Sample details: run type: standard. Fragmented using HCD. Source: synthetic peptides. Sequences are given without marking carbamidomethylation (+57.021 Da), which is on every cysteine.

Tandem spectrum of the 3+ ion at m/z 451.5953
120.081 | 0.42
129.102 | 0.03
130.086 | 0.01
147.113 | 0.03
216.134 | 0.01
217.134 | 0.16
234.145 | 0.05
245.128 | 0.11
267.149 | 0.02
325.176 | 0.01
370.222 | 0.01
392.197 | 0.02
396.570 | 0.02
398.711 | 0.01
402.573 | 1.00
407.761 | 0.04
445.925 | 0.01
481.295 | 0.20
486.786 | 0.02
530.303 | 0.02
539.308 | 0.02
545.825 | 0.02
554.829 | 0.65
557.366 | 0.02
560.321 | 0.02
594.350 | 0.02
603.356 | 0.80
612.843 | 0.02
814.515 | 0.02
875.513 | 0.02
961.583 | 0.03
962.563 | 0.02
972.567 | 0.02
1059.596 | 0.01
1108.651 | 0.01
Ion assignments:
mz,ion
147.113,y(1)
234.145,y(2)
557.366,y(5)
814.515,y(7)
407.761,y(7)++
961.583,y(8)
481.295,y(8)++
1108.651,y(9)
554.829,y(9)++
370.222,y(9)+++
603.356,y(10)++
402.573,y(10)+++
245.128,b(2)
392.197,b(3)
398.711,b(6)++
560.321,b(9)++
129.102,y(1)-H2O
130.086,y(1)-NH3
216.134,y(2)-H2O
545.825,y(9)-H2O++
594.350,y(10)-H2O++
217.134,a(2)
445.925,precursor-NH3+++
120.081,imm. F
Possible identities:
1. FPFFTRPLLSK	0.99
Formula: C68H101N15O14; Calculated monoisotopic mass: 1351.7652 Da; Precursor mass error: -0.9 ppm; Explained intensity: 95%; Cleavages seen: 7 of 10; Observed mass: 1351.764 Da; Order not fixed by the main ion series: T5-R6, P7-L9